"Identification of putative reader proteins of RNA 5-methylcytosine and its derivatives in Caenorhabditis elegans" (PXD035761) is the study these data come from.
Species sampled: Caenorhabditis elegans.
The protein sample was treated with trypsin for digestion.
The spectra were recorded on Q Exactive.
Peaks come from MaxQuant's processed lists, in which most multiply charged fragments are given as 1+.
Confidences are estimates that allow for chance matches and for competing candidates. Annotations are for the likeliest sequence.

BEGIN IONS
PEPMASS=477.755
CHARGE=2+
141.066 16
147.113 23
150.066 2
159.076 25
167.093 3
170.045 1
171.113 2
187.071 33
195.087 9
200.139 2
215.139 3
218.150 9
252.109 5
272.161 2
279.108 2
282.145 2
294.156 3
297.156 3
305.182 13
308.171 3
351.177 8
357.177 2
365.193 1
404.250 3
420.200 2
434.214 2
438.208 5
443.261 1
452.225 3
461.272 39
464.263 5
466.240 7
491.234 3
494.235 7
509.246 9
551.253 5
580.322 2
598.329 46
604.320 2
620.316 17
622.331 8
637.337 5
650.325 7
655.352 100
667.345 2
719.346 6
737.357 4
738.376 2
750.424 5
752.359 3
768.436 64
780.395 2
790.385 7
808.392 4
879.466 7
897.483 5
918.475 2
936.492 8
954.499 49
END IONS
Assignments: 147.113 -> y1 | 159.076 -> a2 | 167.093 -> internal GH-CO | 171.113 -> internal IG | 187.071 -> b2 | 195.087 -> internal GH | 200.139 -> y2-H2O | 218.150 -> y2 | 252.109 -> internal GHG | 272.161 -> a3 | 282.145 -> b3-H2O | 294.156 -> internal HGV | 305.182 -> y3 | 308.171 -> internal IGH | 351.177 -> internal GHGV | 357.177 -> b4 | 365.193 -> internal IGHG | 404.250 -> y4 | 443.261 -> y5-H2O | 461.272 -> y5 | 466.240 -> a5 | 494.235 -> b5 | 551.253 -> b6 | 580.322 -> y6-H2O | 598.329 -> y6 | 622.331 -> a7 | 637.337 -> y7-H2O | 650.325 -> b7 | 655.352 -> y7 | 719.346 -> b8-H2O | 737.357 -> b8 | 750.424 -> y8-H2O | 768.436 -> y8 | 780.395 -> a9 | 790.385 -> b9-H2O | 808.392 -> b9 | 879.466 -> y9-H2O | 897.483 -> y9 | 954.499 -> precursor
Top hit: GEIGHGVSAK
Assignment confidence: 99%
PTMs: none | Calculated monoisotopic mass: 953.4930 Da | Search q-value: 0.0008 | Protein: 60S ribosomal protein L32 (rpl-32, Q22716) | Protein's organism: Caenorhabditis elegans | Neutral mass: 953.495 Da | Cleavage: one end was not made by the enzyme | Stretches of unproven order: none